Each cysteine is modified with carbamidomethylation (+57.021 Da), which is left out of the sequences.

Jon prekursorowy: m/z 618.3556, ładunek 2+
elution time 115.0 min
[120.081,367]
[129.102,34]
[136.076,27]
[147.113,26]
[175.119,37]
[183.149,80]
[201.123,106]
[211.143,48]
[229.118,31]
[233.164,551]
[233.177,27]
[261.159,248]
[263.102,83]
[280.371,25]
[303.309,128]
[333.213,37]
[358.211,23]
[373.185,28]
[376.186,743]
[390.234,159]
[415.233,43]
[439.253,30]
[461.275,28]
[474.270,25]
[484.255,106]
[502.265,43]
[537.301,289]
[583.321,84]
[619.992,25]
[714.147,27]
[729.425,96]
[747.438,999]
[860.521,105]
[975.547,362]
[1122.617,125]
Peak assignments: y7 (747.438), b3 (376.186), a2 (233.164), imm. F (120.081), y9 (975.547), y5 (537.301), b2 (261.159), y4 (390.234), y10 (1122.617), internal-DI-CO (201.123), y8 (860.521), y7-H2O (729.425), internal-FD (263.102), internal-IP-CO (183.149), internal-IP (211.143), internal-PIFG (415.233), internal-PIFGS (502.265), y3 (333.213), y1-H2O (129.102), internal-DI (229.118), internal-DIPI (439.253), y1 (147.113), internal-PIF (358.211)
Proposed peptide: IFDIPIFGSVK
Certainty: 99%
Calculated mass: 1234.6962 Da; Precursor mass error: +0.4 ppm; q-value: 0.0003

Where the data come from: The peptides come from proteins digested with trypsin. The measurements were made on Q Exactive HF.